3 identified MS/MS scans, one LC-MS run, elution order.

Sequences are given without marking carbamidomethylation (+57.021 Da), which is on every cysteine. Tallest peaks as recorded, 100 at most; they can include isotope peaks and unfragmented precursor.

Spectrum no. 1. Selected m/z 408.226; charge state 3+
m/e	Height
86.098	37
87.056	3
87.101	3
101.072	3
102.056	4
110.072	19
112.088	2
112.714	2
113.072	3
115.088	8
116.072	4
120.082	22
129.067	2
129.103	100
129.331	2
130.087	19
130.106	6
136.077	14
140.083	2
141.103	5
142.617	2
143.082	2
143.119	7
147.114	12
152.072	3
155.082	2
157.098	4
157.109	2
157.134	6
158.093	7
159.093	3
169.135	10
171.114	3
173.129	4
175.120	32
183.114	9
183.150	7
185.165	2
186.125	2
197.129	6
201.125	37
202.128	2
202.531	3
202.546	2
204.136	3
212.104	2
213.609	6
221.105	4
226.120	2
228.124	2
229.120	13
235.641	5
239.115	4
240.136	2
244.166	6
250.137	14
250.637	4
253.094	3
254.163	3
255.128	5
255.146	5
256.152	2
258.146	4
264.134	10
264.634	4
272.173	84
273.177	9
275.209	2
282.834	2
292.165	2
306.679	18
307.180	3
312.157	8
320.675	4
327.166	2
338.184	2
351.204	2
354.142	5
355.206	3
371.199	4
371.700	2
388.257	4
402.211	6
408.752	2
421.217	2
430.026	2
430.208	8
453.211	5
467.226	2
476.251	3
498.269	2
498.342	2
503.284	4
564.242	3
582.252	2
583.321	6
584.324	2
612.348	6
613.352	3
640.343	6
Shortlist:
- GDRTPLPVDPR - 99%
Theoretical neutral mass: 1221.6466 Da
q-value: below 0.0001
Stretches of unproven order: G1-T4, P7-D9
Fragment annotation: 86.098 -> Imm-L/I; 87.101 -> Imm-L/I+i; 112.088 -> Imm-R-NH3; 157.109 -> y1-H2O; 158.093 -> y1-NH3; 175.120 -> y1; 254.163 -> y2-H2O; 255.128 -> b5-H2O²⁺; 255.146 -> y2-NH3; 256.152 -> y2-NH3+i; 264.134 -> b5²⁺; 264.634 -> b5²⁺+i; 272.173 -> y2; 273.177 -> y2+i; 292.165 -> y5²⁺; 312.157 -> internal-PVD; 320.675 -> b6²⁺; 402.211 -> a4; 430.208 -> b4; 476.251 -> b9²⁺; 583.321 -> y5; 584.324 -> y5+i; 612.348 -> a6; 613.352 -> a6+i; 640.343 -> b6

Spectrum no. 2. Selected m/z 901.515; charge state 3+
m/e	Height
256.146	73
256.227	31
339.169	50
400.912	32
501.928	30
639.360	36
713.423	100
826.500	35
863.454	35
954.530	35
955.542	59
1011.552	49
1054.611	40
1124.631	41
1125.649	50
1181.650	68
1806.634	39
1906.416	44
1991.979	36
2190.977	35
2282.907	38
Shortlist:
- FGLAHLMALGLGPWLAVEIPDLIQK - 90%
Theoretical neutral mass: 2701.5030 Da
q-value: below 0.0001
Stretches of unproven order: F1-L6, M7-L9, P13-L15, P20-K25
Fragment annotation: 639.360 -> b6; 713.423 -> y6; 826.500 -> y7; 954.530 -> b9; 955.542 -> y8; 1011.552 -> b10; 1054.611 -> y9; 1124.631 -> b11; 1125.649 -> y10; 1181.650 -> b12

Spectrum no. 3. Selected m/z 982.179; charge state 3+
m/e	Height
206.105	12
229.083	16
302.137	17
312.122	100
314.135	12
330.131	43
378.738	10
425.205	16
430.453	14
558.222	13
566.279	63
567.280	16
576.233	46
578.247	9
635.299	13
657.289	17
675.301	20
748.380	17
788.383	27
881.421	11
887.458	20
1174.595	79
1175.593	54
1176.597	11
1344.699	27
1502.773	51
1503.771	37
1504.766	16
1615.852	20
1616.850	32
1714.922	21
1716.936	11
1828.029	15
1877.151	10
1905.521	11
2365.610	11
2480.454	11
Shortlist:
- (ac)-ADTLPSEFDVIVIGTGLPESIIAAACSR - 90%
Theoretical neutral mass: 2943.4899 Da
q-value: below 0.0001
Stretches of unproven order: A1-D2, L4-I11, G14-T15, G16-L17, P18-I21, A23-R28
Fragment annotation: 229.083 -> b2; 302.137 -> a3; 312.122 -> b3-H2O; 314.135 -> internal-PSE; 330.131 -> b3; 425.205 -> b4-H2O; 576.233 -> internal-PSEFD; 635.299 -> y6; 675.301 -> internal-PSEFDV; 748.380 -> y7; 1174.595 -> y11; 1175.593 -> y11+i; 1176.597 -> y11+2i; 1344.699 -> y13; 1502.773 -> y15; 1503.771 -> y15+i; 1504.766 -> y15+2i; 1615.852 -> y16; 1616.850 -> y16+i; 1714.922 -> y17

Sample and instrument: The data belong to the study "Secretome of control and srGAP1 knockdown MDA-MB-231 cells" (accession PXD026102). The analysed material came from Homo sapiens. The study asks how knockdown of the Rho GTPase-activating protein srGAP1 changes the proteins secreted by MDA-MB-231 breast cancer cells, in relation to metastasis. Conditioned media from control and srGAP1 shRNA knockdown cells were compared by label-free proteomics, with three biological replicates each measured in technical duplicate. Sample details: strain: MDA-MB-231; material: conditioned medium (secretome); health: breast cancer; time: 48 h conditioning. Peptides were produced with trypsin as the protease. Data acquired on Q Exactive HF.